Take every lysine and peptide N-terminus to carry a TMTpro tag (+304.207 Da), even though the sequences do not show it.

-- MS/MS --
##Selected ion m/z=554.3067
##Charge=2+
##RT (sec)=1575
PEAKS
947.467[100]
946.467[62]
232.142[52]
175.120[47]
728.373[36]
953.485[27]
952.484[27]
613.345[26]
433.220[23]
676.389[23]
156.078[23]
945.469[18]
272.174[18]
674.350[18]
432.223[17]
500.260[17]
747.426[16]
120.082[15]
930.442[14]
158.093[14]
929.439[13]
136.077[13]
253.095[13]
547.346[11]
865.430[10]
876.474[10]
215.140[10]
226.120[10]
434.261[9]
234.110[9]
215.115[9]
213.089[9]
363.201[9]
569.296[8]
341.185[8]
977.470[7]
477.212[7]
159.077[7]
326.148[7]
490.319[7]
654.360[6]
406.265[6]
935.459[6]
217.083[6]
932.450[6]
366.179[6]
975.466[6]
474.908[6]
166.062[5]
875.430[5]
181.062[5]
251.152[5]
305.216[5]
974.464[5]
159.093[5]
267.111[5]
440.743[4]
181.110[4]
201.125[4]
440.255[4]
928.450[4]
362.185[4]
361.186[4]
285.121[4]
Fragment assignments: {"158.093": "y1-NH3", "175.120": "y1", "215.115": "y2-NH3", "232.142": "y2", "305.216": "whole tag", "361.186": "y3", "406.265": "a1", "432.223": "y4", "434.261": "b1", "547.346": "b2", "674.350": "y6", "676.389": "b3", "747.426": "b4", "876.474": "b5"}
Proposed peptide: ELEAEGR
Assignment confidence: very strong
Mods: only the fixed ones
Chemical formula: C40[13C]7H79N11[15N]2O17
Monoisotopic mass: 1106.5892 Da
Explained intensity: 27%
Cleavages seen: 6 of 6
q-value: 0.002
Species: Mus musculus

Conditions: Taxonomy: Mus musculus. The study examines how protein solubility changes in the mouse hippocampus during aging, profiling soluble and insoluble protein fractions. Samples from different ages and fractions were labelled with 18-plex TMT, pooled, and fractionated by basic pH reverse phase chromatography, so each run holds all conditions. Experimental condition: run type: fraction series; material: hippocampus; fraction: 13. Protein digestion was performed with trypsin. Spectra from Orbitrap Exploris 480, fragmentation method HCD.